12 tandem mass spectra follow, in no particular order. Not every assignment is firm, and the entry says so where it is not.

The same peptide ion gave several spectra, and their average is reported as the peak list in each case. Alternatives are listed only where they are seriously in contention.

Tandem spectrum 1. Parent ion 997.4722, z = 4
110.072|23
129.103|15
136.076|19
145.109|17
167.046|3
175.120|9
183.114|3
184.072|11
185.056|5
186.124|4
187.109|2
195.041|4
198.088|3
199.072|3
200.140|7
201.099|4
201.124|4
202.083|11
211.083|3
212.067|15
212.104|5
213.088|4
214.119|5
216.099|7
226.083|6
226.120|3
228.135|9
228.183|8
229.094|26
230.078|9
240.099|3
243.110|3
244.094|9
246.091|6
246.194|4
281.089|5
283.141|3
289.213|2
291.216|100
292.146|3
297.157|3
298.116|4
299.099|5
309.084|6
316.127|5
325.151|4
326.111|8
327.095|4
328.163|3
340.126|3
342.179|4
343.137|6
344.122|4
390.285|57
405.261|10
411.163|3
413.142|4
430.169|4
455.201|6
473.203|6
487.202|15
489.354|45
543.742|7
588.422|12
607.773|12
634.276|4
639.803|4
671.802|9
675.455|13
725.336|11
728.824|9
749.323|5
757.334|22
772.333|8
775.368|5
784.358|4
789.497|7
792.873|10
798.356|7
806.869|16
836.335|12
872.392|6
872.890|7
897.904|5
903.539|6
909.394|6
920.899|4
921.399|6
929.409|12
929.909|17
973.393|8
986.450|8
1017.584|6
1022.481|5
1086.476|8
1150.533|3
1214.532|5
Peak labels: [(110.07, "immonium H"), (145.11, "whole tag"), (184.07, "internal NS-H2O"), (186.12, "internal NV-CO"), (187.11, "internal SV"), (200.14, "internal NL-CO"), (201.10, "internal NN-CO"), (202.08, "internal NS"), (214.12, "internal NV"), (216.10, "internal EN-CO"), (226.08, "internal EN-H2O"), (228.14, "internal NL"), (229.09, "internal NN"), (243.11, "internal QN"), (244.09, "internal EN"), (246.09, "internal MN"), (291.22, "y(1)"), (292.15, "b(1)"), (298.12, "internal NNS-H2O"), (316.13, "internal NNS"), (328.16, "internal NNV"), (340.13, "internal SDH"), (342.18, "internal NLN"), (343.14, "internal NNN"), (390.29, "y(2)"), (430.17, "internal NNNS"), (487.20, "b(7)^2"), (489.35, "y(3)"), (543.74, "b(8)^2"), (588.42, "y(4)"), (607.77, "b(9)^2"), (634.28, "b(4)"), (671.80, "b(10)^2"), (675.46, "y(5)"), (728.82, "b(11)^2"), (757.33, "b(12)^2"), (772.33, "b(6)-CH4SO"), (789.50, "y(6)"), (798.36, "b(13)-NH3^2"), (806.87, "b(13)^2"), (836.34, "b(6)"), (872.39, "b(14)^2"), (872.89, "b(14)^2 iso1"), (903.54, "y(7)"), (909.39, "b(7)-CH4SO"), (920.90, "b(15)-NH3^2"), (921.40, "b(15)-NH3^2 iso1"), (929.41, "b(15)^2"), (929.91, "b(15)^2 iso1"), (973.39, "b(7)"), (1017.58, "y(8)"), (1022.48, "b(8)-CH4SO"), (1086.48, "b(8)"), (1150.53, "b(9)-CH4SO"), (1214.53, "b(9)")]
Ranked matches:
  [+144.1021]-M[+15.9949]NNNSDHLQQNGVMNLNSNNVENNNNNNSVVVK[+144.1021], probability 99%
Modifications: an iTRAQ 4-plex tag on the N-terminus, oxidation on M1 and an iTRAQ 4-plex tag on K33 | Calculated mass: 3985.8599 Da | Source protein: Aminopeptidase N (M1AAP, O96935)

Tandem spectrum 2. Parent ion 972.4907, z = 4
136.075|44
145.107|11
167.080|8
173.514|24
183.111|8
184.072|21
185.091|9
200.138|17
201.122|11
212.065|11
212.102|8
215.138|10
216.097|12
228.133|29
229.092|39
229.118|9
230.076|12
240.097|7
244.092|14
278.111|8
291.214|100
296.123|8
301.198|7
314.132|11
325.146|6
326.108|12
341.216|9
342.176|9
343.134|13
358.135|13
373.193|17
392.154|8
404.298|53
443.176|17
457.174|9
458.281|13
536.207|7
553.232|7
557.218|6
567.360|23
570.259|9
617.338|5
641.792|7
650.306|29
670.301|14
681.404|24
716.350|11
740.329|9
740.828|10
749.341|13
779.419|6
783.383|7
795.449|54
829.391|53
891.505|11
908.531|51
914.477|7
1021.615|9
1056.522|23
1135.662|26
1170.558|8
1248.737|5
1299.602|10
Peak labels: [(136.08, "immonium Y"), (145.11, "whole tag"), (167.08, "internal PS-H2O"), (183.11, "internal SI-H2O"), (185.09, "internal PS"), (200.14, "internal NI-CO"), (201.12, "internal SI"), (212.10, "internal NP"), (216.10, "internal QS"), (228.13, "internal NI"), (229.09, "internal NN"), (230.08, "internal ND"), (244.09, "internal NE"), (278.11, "internal NY"), (291.21, "y(1)"), (296.12, "internal PSE-H2O"), (314.13, "internal PSE"), (341.22, "internal ILN"), (342.18, "internal NIN"), (343.13, "internal NNN"), (358.14, "internal NNE"), (373.19, "b(2)"), (392.15, "internal NNY"), (404.30, "y(2)"), (443.18, "internal PSEE"), (457.17, "internal NNNN"), (458.28, "a(3)"), (567.36, "y(3)"), (670.30, "internal PSEEIN"), (681.40, "y(4)"), (795.45, "y(5)"), (829.39, "b(6)"), (891.51, "y(6)-NH3"), (908.53, "y(6)"), (1021.62, "y(7)"), (1056.52, "b(8)"), (1135.66, "y(8)"), (1170.56, "b(9)"), (1248.74, "y(9)"), (1299.60, "b(10)")]
Ranked matches:
  [+144.1021]-NNINDNINNEQSILNNNNPSEEINILNNYIK[+144.1021], probability 90%
Modifications: an iTRAQ 4-plex tag on the N-terminus and an iTRAQ 4-plex tag on K31 | Calculated mass: 3885.9337 Da

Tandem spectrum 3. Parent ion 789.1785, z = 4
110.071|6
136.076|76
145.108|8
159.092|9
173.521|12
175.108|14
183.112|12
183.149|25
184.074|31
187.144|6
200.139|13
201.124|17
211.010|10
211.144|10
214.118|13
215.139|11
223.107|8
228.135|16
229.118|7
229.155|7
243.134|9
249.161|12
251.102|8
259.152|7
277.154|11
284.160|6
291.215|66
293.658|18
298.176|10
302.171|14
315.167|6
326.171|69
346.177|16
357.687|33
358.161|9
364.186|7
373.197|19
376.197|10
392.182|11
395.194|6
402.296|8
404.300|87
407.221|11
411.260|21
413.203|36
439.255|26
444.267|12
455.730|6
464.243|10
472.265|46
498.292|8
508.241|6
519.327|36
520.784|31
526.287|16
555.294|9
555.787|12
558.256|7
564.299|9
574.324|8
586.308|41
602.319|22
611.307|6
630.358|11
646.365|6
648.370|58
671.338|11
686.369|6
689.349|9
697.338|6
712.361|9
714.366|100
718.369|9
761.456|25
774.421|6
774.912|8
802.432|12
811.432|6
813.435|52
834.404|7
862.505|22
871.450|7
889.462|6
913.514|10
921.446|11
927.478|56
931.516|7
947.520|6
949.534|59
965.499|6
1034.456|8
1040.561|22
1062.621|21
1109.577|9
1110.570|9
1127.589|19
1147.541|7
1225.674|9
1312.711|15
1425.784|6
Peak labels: [(136.08, "immonium Y"), (145.11, "whole tag"), (183.11, "internal IS-H2O"), (183.15, "internal PI-CO"), (187.14, "internal TL-CO"), (200.14, "internal QV-CO"), (201.12, "internal IS"), (211.14, "internal PI"), (214.12, "internal NV"), (215.14, "internal TL"), (223.11, "internal SY-CO"), (228.14, "internal QV"), (229.12, "internal ID"), (243.13, "internal LE"), (249.16, "internal IY-CO"), (251.10, "internal SY"), (259.15, "b(1)"), (277.15, "internal IY"), (284.16, "internal IST-H2O"), (291.22, "y(1)"), (298.18, "internal ISP"), (302.17, "internal IST"), (315.17, "internal NIS"), (326.17, "internal PID"), (346.18, "internal YIS-H2O"), (358.16, "internal LED"), (364.19, "internal YIS"), (373.20, "b(2)"), (392.18, "internal DIY"), (404.30, "y(2)"), (411.26, "internal ISPI"), (413.20, "internal SPID"), (439.26, "internal PIDI"), (444.27, "a(3)"), (472.27, "b(3)"), (519.33, "y(3)"), (586.31, "b(4)"), (602.32, "internal PIDIY"), (630.36, "y(4)-H2O"), (648.37, "y(4)"), (686.37, "a(5)"), (697.34, "b(5)-NH3"), (714.37, "b(5)"), (761.46, "y(5)"), (813.44, "b(6)"), (862.51, "y(6)"), (927.48, "b(7)"), (931.52, "y(7)-H2O"), (949.53, "y(7)"), (1040.56, "b(8)"), (1062.62, "y(8)"), (1109.58, "b(9)-H2O"), (1110.57, "b(9)-NH3"), (1127.59, "b(9)"), (1225.67, "y(9)"), (1312.71, "y(10)"), (1425.78, "y(11)")]
Ranked matches:
  [+144.1021]-NNVNQVNISPIDIYISYISTLEDLK[+144.1021], probability 99%
Modifications: an iTRAQ 4-plex tag on the N-terminus and an iTRAQ 4-plex tag on K25 | Calculated mass: 3152.6849 Da

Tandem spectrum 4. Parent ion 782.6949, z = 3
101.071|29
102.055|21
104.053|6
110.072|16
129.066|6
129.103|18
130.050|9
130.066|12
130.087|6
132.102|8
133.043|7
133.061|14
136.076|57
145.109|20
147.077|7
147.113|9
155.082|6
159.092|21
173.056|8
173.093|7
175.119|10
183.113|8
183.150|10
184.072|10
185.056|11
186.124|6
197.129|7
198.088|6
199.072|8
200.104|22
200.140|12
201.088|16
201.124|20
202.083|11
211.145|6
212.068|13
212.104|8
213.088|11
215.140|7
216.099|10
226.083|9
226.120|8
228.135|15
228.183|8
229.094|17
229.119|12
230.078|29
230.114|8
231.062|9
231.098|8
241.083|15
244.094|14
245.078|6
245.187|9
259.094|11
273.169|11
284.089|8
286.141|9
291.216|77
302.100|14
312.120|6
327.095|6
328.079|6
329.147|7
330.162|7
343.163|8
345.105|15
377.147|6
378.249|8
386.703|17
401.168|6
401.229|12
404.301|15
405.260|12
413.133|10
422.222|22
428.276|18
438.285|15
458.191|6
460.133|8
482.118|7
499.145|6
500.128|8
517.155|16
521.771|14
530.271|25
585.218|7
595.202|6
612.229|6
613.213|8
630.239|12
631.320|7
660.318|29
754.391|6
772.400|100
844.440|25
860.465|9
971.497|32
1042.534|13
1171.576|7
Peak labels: [(101.07, "immonium Q"), (102.06, "immonium E"), (132.10, "y(1)"), (145.11, "whole tag"), (245.19, "y(2)"), (273.17, "b(1)"), (401.23, "b(2)"), (530.27, "b(3)"), (754.39, "b(5)-H2O"), (772.40, "b(5)"), (971.50, "b(7)"), (1042.53, "b(8)"), (1171.58, "b(9)")]
Ranked matches:
  [+144.1021]-QQEELAQAEEGDLGDDNDLL, probability 90%
Modifications: an iTRAQ 4-plex tag on the N-terminus | Calculated mass: 2345.0628 Da

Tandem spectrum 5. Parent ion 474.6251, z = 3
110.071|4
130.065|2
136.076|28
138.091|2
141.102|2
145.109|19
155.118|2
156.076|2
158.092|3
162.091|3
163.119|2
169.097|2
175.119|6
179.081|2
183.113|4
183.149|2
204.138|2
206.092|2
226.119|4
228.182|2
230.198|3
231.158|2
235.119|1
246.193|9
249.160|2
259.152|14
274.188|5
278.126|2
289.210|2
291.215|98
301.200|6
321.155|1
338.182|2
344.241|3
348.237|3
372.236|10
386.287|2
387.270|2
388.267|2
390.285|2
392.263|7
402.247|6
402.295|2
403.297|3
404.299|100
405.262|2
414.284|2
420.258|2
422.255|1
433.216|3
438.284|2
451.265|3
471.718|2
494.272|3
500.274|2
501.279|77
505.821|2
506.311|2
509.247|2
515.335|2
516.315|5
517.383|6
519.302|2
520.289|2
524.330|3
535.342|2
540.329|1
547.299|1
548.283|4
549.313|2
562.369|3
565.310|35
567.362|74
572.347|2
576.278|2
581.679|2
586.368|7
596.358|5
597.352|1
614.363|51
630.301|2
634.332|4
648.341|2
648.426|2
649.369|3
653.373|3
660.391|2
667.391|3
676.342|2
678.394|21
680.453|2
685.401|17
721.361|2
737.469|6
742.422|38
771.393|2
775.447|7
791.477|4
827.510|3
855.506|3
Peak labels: [(136.08, "immonium Y"), (145.11, "whole tag"), (231.16, "a(1)"), (259.15, "b(1)"), (274.19, "y(1)-NH3"), (291.22, "y(1)"), (344.24, "a(2)"), (372.24, "b(2)"), (386.29, "y(2)-H2O"), (387.27, "y(2)-NH3"), (404.30, "y(2)"), (501.28, "b(3)"), (567.36, "y(3)"), (586.37, "a(4)"), (596.36, "b(4)-H2O"), (597.35, "b(4)-H2O iso1"), (614.36, "b(4)"), (667.39, "b(5)-H2O"), (685.40, "b(5)"), (737.47, "y(5)"), (742.42, "b(6)"), (791.48, "y(6)-NH3"), (827.51, "a(7)"), (855.51, "b(7)")]
Ranked matches:
  [+144.1021]-NIELAGIYLK[+144.1021], probability 99%
Modifications: an iTRAQ 4-plex tag on the N-terminus and an iTRAQ 4-plex tag on K10 | Calculated mass: 1420.8533 Da

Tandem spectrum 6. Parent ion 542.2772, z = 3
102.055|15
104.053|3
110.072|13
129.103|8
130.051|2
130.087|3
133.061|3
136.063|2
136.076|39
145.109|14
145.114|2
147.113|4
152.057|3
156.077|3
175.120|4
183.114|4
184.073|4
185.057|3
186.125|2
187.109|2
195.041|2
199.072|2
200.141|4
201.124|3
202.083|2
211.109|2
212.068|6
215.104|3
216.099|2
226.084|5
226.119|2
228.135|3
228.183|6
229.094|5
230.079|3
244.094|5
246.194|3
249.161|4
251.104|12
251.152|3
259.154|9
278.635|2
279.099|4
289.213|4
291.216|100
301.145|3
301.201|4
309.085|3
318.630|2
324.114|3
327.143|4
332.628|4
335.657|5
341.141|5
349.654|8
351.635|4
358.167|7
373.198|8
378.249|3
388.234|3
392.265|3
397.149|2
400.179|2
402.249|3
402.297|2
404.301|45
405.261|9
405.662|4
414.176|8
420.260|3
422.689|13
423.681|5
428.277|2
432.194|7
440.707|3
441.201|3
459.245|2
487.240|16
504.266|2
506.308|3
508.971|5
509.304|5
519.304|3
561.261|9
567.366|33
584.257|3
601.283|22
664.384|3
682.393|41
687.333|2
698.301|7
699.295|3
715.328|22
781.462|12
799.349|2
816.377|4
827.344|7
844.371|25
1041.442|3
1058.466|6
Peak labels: [(102.06, "immonium E"), (136.08, "immonium Y"), (145.11, "whole tag"), (187.11, "internal VD-CO"), (215.10, "internal VD"), (216.10, "internal NE-CO"), (226.08, "internal NE-H2O"), (229.09, "internal NN"), (244.09, "internal NE"), (251.10, "internal DY-CO"), (259.15, "b(1)"), (279.10, "internal DY"), (291.22, "y(1)"), (373.20, "b(2)"), (404.30, "y(2)"), (459.25, "a(3)"), (487.24, "b(3)"), (504.27, "y(7)-NH3^2"), (567.37, "y(3)"), (584.26, "b(4)-NH3"), (601.28, "b(4)"), (664.38, "y(4)-H2O"), (682.39, "y(4)"), (687.33, "a(5)"), (698.30, "b(5)-NH3"), (699.30, "b(5)-NH3 iso1"), (715.33, "b(5)"), (781.46, "y(5)"), (816.38, "a(6)"), (827.34, "b(6)-NH3"), (844.37, "b(6)"), (1041.44, "b(8)-NH3"), (1058.47, "b(8)")]
Ranked matches:
  [+144.1021]-NNNNNEVDYIK[+144.1021], probability 99%
Modifications: an iTRAQ 4-plex tag on the N-terminus and an iTRAQ 4-plex tag on K11 | Calculated mass: 1623.8096 Da

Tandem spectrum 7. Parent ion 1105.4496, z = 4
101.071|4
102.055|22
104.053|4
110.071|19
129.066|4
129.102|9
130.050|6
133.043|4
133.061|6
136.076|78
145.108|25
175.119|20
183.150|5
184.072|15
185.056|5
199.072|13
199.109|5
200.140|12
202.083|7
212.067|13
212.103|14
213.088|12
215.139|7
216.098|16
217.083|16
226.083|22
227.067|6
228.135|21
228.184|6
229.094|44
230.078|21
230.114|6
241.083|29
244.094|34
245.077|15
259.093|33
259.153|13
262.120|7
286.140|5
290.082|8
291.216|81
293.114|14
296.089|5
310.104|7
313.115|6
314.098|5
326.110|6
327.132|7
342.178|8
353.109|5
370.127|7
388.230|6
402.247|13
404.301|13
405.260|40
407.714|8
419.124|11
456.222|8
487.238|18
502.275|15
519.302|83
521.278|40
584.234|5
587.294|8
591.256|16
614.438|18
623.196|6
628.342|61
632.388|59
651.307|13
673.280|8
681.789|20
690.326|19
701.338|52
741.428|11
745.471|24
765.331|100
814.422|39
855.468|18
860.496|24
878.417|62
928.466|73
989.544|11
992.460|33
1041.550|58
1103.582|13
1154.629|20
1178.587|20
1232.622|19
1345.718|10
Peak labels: [(102.06, "immonium E"), (133.04, "immonium C(cam)"), (136.08, "immonium Y"), (145.11, "whole tag"), (259.15, "b(1)"), (291.22, "y(1)"), (342.18, "internal INN"), (388.23, "y(2)-NH3"), (405.26, "y(2)"), (419.12, "internal EC[+57.0215]E"), (487.24, "b(3)"), (502.28, "y(3)-NH3"), (519.30, "y(3)"), (632.39, "y(4)"), (745.47, "y(5)"), (765.33, "b(5)"), (860.50, "y(6)"), (878.42, "b(6)"), (989.54, "y(7)"), (992.46, "b(7)"), (1103.58, "y(8)"), (1232.62, "y(9)"), (1345.72, "y(10)")]
Ranked matches:
  [+144.1021]-NNNYDINES[+79.9663]DGVGDYGDDEC[+57.0215]EEESEIENEDIINNK[+144.1021], probability 80%
  [+144.1021]-NNNYDINESDGVGDYGDDEC[+57.0215]EEES[+79.9663]EIENEDIINNK[+144.1021], probability 5%
The fragments leave the site open.

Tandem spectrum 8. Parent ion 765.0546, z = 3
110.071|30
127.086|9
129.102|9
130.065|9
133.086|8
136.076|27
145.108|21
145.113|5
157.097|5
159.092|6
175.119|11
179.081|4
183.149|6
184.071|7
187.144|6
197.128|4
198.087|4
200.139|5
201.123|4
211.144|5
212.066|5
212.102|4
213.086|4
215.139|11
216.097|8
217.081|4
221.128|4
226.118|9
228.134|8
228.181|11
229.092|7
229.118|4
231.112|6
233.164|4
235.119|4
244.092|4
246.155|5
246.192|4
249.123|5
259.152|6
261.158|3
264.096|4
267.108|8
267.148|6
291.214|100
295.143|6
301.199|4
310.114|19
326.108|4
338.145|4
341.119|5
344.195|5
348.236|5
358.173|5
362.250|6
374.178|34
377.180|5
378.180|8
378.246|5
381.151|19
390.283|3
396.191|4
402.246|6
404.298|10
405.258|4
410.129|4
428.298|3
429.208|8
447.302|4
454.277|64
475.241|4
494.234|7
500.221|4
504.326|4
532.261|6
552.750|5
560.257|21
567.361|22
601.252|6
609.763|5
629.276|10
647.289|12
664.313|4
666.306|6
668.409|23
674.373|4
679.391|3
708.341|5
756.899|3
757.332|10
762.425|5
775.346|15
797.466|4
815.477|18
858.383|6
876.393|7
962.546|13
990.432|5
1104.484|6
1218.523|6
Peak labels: [(136.08, "immonium Y"), (145.11, "whole tag"), (159.09, "immonium W"), (187.14, "internal TL-CO"), (197.13, "internal TL-H2O"), (198.09, "internal SQ-H2O"), (200.14, "internal NL-CO"), (215.14, "internal TL"), (216.10, "internal SQ"), (221.13, "internal FT-CO"), (228.13, "internal NL"), (229.09, "internal NN"), (231.11, "internal FT-H2O"), (233.16, "internal LF-CO"), (249.12, "internal FT"), (259.15, "b(1)"), (261.16, "internal LF"), (267.15, "internal FF-CO"), (291.21, "y(1)"), (295.14, "internal FF"), (374.18, "b(2)"), (378.18, "internal FFT-H2O"), (396.19, "internal FFT"), (454.28, "y(2)"), (532.26, "a(3)"), (560.26, "b(3)"), (567.36, "y(3)"), (629.28, "b(4)-H2O"), (647.29, "b(4)"), (668.41, "y(4)"), (757.33, "b(5)-H2O"), (775.35, "b(5)"), (797.47, "y(5)-H2O"), (815.48, "y(5)"), (858.38, "b(6)-H2O"), (876.39, "b(6)"), (962.55, "y(6)"), (990.43, "b(7)"), (1104.48, "b(8)"), (1218.52, "b(9)")]
Ranked matches:
  [+144.1021]-NDWSQTNNNLFFTLYK[+144.1021], probability 99%
Modifications: an iTRAQ 4-plex tag on the N-terminus and an iTRAQ 4-plex tag on K16 | Calculated mass: 2292.1419 Da

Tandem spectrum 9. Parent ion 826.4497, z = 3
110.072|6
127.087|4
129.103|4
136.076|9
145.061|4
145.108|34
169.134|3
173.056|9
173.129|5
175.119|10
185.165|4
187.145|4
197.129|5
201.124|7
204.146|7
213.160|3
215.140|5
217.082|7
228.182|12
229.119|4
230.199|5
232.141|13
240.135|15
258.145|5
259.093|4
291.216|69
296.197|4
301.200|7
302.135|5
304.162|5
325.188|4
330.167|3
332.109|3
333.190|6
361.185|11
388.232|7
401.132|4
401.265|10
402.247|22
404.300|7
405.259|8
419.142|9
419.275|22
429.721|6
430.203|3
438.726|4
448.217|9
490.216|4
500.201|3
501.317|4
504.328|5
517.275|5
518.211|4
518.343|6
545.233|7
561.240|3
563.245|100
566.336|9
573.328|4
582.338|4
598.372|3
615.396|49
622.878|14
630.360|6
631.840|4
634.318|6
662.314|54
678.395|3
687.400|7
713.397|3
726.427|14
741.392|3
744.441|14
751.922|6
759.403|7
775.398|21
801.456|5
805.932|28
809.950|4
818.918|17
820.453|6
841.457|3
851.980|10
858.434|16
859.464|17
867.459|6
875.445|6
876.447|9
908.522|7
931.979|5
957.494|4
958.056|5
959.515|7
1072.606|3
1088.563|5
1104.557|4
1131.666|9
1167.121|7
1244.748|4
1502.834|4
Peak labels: [(145.11, "whole tag"), (169.13, "internal PV-CO"), (173.13, "internal TV-CO"), (185.17, "internal VI-CO"), (187.15, "internal IT-CO"), (197.13, "internal PV"), (201.12, "internal TV"), (204.15, "a(1)"), (213.16, "internal VI"), (215.14, "internal IT"), (217.08, "internal ES"), (229.12, "internal VE"), (232.14, "b(1)"), (259.09, "internal EE"), (291.22, "y(1)"), (302.14, "internal SDV"), (325.19, "internal PVQ"), (330.17, "internal TVE"), (332.11, "internal ESD"), (333.19, "a(2)"), (361.19, "b(2)"), (388.23, "internal K[+144.1021]D"), (401.27, "y(2)-H2O"), (402.25, "y(2)-NH3"), (419.28, "y(2)"), (430.20, "b(3)-H2O"), (448.22, "b(3)"), (501.32, "y(3)-NH3"), (517.28, "internal K[+144.1021]DE"), (518.34, "y(3)"), (545.23, "b(4)-H2O"), (563.25, "b(4)"), (566.34, "y(7)^2"), (598.37, "y(4)-NH3"), (615.40, "y(4)"), (622.88, "y(8)^2"), (630.36, "internal EIK[+144.1021]D"), (634.32, "a(5)"), (662.31, "b(5)"), (678.40, "y(9)-H2O^2"), (687.40, "y(9)^2"), (726.43, "y(5)-H2O"), (744.44, "y(5)"), (751.92, "y(10)^2"), (775.40, "b(6)"), (801.46, "y(11)^2"), (809.95, "b(12)^2"), (820.45, "prec-H2O^3"), (841.46, "y(6)-H2O"), (851.98, "y(12)^2"), (858.43, "b(7)-H2O"), (859.46, "y(6)"), (867.46, "b(13)^2"), (876.45, "b(7)"), (908.52, "y(13)^2"), (931.98, "b(14)^2"), (958.06, "y(14)^2"), (1104.56, "b(9)"), (1131.67, "y(7)"), (1244.75, "y(8)"), (1502.83, "y(10)")]
Ranked matches:
  [+144.1021]-SESDVITVEEIK[+144.1021]DEPVQK[+144.1021], probability 99%
Modifications: an iTRAQ 4-plex tag on the N-terminus, an iTRAQ 4-plex tag on K12 and an iTRAQ 4-plex tag on K18 | Calculated mass: 2476.3274 Da

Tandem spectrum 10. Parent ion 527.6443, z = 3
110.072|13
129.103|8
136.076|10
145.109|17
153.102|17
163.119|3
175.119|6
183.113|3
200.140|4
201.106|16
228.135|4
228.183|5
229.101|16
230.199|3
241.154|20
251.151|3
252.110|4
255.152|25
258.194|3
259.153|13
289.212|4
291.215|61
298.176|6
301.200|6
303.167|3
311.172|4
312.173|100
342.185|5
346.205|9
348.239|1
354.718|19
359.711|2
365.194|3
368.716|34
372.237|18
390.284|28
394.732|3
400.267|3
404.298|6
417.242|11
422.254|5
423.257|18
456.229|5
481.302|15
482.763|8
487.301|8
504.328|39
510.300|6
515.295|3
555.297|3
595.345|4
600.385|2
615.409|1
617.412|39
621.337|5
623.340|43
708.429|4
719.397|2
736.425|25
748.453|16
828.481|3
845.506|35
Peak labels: [(110.07, "immonium H"), (145.11, "whole tag"), (200.14, "internal NL-CO"), (201.11, "internal PM-CO"), (228.14, "internal NL"), (229.10, "internal PM"), (251.15, "internal LH"), (252.11, "internal HN"), (255.15, "b(3)^2"), (259.15, "b(1)"), (291.22, "y(1)"), (303.17, "b(4)-H2O^2"), (312.17, "b(4)^2"), (342.19, "internal LPM"), (359.71, "b(5)-H2O^2"), (365.19, "internal LHN"), (368.72, "b(5)^2"), (372.24, "b(2)"), (390.28, "y(2)"), (417.24, "b(6)^2"), (423.26, "y(6)^2"), (456.23, "internal NLPM"), (481.30, "a(3)"), (482.76, "b(7)^2"), (487.30, "y(3)-NH3"), (504.33, "y(3)"), (555.30, "internal PMLNV"), (595.35, "a(4)"), (600.39, "y(4)-NH3"), (617.41, "y(4)"), (623.34, "b(4)"), (708.43, "a(5)"), (719.40, "b(5)-NH3"), (736.43, "b(5)"), (748.45, "y(5)"), (828.48, "y(6)-NH3"), (845.51, "y(6)")]
Ranked matches:
  [+144.1021]-NLHNLPMLNVK[+144.1021], probability 99%
Modifications: an iTRAQ 4-plex tag on the N-terminus and an iTRAQ 4-plex tag on K11 | Calculated mass: 1579.9112 Da

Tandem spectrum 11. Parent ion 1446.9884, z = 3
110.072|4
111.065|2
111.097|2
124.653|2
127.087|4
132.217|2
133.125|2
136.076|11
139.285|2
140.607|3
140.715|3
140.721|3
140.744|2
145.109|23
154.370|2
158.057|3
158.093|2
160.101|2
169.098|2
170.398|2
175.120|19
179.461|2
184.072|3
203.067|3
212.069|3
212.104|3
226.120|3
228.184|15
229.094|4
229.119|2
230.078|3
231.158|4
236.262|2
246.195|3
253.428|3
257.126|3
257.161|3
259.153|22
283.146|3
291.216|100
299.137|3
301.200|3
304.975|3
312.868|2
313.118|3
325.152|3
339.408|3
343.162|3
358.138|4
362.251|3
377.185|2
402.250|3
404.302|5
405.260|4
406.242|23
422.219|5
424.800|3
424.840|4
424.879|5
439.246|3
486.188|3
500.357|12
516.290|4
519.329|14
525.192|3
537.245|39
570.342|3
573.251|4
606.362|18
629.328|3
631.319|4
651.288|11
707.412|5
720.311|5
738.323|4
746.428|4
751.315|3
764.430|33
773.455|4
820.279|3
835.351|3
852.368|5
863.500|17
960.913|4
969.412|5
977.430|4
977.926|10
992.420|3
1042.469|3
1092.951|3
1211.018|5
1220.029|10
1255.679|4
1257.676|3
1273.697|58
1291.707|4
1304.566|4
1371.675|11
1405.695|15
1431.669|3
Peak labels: [(136.08, "immonium Y"), (145.11, "whole tag"), (229.09, "internal NN"), (229.12, "internal EV"), (230.08, "internal DN"), (231.16, "a(1)"), (259.15, "b(1)"), (291.22, "y(1)"), (299.14, "internal PSN"), (325.15, "internal NEV-H2O"), (343.16, "internal NEV"), (358.14, "internal NNE"), (402.25, "internal EK[+144.1021]"), (406.24, "y(2)"), (422.22, "b(2)"), (516.29, "internal NEK[+144.1021]"), (519.33, "y(3)"), (537.25, "b(3)"), (606.36, "y(4)"), (631.32, "internal K[+144.1021]END"), (651.29, "b(4)"), (707.41, "y(5)"), (720.31, "b(5)-H2O"), (738.32, "b(5)"), (746.43, "y(6)-H2O"), (764.43, "y(6)"), (852.37, "b(6)"), (863.50, "y(7)"), (977.43, "b(14)^2"), (1211.02, "b(19)-NH3^2")]
Ranked matches:
  [+144.1021]-NYDNSNNNNEK[+144.1021]ENDEGPSNIFYEENNEVGTSLDK[+144.1021], probability 90%
Modifications: an iTRAQ 4-plex tag on the N-terminus, an iTRAQ 4-plex tag on K11 and an iTRAQ 4-plex tag on K34 | Calculated mass: 4337.9434 Da

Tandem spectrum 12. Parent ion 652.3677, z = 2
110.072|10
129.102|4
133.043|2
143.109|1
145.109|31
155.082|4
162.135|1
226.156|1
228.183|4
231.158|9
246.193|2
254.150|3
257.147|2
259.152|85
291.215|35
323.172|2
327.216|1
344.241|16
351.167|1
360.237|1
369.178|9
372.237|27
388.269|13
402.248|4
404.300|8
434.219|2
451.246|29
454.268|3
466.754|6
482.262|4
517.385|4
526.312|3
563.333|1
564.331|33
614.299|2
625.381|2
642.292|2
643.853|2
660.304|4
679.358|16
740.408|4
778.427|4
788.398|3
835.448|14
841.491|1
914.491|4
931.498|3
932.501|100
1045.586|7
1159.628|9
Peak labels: [(133.04, "immonium C(cam)"), (145.11, "whole tag"), (155.08, "internal PG"), (231.16, "a(1)"), (254.15, "internal PGV"), (259.15, "b(1)"), (291.22, "y(1)"), (344.24, "a(2)"), (369.18, "internal PGVD"), (372.24, "b(2)"), (434.22, "y(2)-NH3"), (451.25, "y(2)"), (466.75, "y(7)^2"), (482.26, "internal PGVDL"), (526.31, "b(4)"), (564.33, "y(3)"), (625.38, "b(5)"), (642.29, "internal PGVDLC[+57.0215]"), (643.85, "prec-NH3^2"), (679.36, "y(4)"), (740.41, "b(6)"), (778.43, "y(5)"), (835.45, "y(6)"), (914.49, "y(7)-H2O"), (932.50, "y(7)"), (1045.59, "y(8)")]
Ranked matches:
  [+144.1021]-NIPGVDLC[+57.0215]K[+144.1021], probability 99%
Modifications: an iTRAQ 4-plex tag on the N-terminus, carbamidomethylation on C8 and an iTRAQ 4-plex tag on K9 | Calculated mass: 1302.7209 Da

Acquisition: The sample was obtained from Plasmodium falciparum. The fragments were produced by HCD.